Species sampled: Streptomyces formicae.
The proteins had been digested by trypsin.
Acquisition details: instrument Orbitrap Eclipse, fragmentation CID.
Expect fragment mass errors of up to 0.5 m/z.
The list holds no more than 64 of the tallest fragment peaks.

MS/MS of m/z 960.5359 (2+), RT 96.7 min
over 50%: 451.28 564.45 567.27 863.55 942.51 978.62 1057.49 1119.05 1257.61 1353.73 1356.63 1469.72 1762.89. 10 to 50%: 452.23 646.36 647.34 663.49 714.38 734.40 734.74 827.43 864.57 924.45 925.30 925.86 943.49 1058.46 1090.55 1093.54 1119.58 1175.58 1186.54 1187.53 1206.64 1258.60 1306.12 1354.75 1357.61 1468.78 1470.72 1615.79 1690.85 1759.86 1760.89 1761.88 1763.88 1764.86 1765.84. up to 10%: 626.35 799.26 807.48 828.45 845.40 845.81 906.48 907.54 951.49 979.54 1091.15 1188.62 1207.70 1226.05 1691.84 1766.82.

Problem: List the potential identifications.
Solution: (tmtpro)-FDFLDDEAVLK(tmtpro), 99%

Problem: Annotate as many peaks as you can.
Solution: y1 at 451.28 | b1 at 452.23 | y2 at 564.45 | b2 at 567.27 | y3-NH3 at 646.36 | y3 at 663.49 | b3 at 714.38 | y4 at 734.40 | b4 at 827.43 | b4 isotope at 828.45 | y5 at 863.55 | y5 isotope at 864.57 | b5-H2O at 924.45 | b5 at 942.51 | b5 isotope at 943.49 | precursor-H2O^2+ at 951.49 | y6 at 978.62 | y6 isotope at 979.54 | b6 at 1057.49 | b6 isotope at 1058.46 | y7 at 1093.54 | b7 at 1186.54 | b7 isotope at 1187.53 | y8 at 1206.64 | y8 isotope at 1207.70 | b8 at 1257.61 | b8 isotope at 1258.60 | y9 at 1353.73 | y9 isotope at 1354.75 | b9 at 1356.63 | b9 isotope at 1357.61 | y10 at 1468.78 | b10 at 1469.72 | b10 isotope at 1470.72

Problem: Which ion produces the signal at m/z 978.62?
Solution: The ion y6 accounts for m/z 978.62: the last 6 residues (DEAVLK), charge 1+.

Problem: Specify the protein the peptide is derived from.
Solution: Putative integral membrane protein (KY5_4657c, A0A291QE11), residues 60 to 70.

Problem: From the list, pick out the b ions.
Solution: b1, b2, b3, b4, b5, b6, b7, b8, b9 and b10.

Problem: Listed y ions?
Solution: y1, y2, y3, y4, y5, y6, y7, y8, y9 and y10.